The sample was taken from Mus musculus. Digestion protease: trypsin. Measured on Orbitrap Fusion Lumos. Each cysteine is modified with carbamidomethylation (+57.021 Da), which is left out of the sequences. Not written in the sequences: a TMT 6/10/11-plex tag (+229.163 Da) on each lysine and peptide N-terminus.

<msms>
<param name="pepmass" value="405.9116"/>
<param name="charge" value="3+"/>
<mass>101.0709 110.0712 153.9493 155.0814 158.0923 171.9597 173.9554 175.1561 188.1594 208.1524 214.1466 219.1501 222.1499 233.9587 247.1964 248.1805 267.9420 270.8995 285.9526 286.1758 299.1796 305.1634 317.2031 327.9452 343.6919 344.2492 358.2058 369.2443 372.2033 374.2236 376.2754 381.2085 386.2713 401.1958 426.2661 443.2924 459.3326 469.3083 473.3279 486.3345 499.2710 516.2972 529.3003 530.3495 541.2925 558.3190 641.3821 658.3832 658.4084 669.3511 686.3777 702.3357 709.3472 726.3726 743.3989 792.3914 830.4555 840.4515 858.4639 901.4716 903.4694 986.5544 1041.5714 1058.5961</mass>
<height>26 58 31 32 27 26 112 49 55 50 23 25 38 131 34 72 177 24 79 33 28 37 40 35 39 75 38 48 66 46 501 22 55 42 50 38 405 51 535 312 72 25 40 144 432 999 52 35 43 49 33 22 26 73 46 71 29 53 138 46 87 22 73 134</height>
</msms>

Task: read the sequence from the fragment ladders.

The precursor has m/z 405.9116 and charge 3+, which gives a neutral mass of 1214.713 Da.

y series from the C-terminal end, starting value H2O + H+ (19.018):
y1 376.2754: +357.2576 = K(+229.16)
y2 473.3279: +97.0525 = P
y3 530.3495: +57.0216 = G
y4 658.4084: +128.0589 = Q
y6 830.4555: +172.0471 = a gap, perhaps D + G
Intact peptide (MH+) less the final y ion: 385.26 = R with the terminal +229.16

b fragments, read from the N-terminus, starting with one proton (1.007):
b1 386.2713: +385.2640 = R with the terminal +229.16
b2 443.2924: +57.0211 = G
b3 558.3190: +115.0266 = D
b4 686.3777: +128.0587 = Q
b5 743.3989: +57.0212 = G
b6 840.4515: +97.0526 = P
From: last b ion; to: whole peptide (MH+ - H2O); difference: 357.26 = K(+229.16)

Result: RGDQGPK, 1214.714 Da (calculated).

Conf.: 0.99
What each peak is: {"Imm-Q": 101.0709, "int. GP": 155.0814, "b2++": 222.1499, "b4++": 343.6919, "b5++": 372.2033, "y1": 376.2754, "b1": 386.2713, "b2-NH3": 426.2661, "b2": 443.2924, "y2": 473.3279, "y3": 530.3495, "b3-NH3": 541.2925, "b3": 558.3190, "y4-NH3": 641.3821, "a4": 658.3832, "y4": 658.4084, "b4-NH3": 669.3511, "b4": 686.3777, "b5-NH3": 726.3726, "b5": 743.3989, "y6": 830.4555, "b6": 840.4515}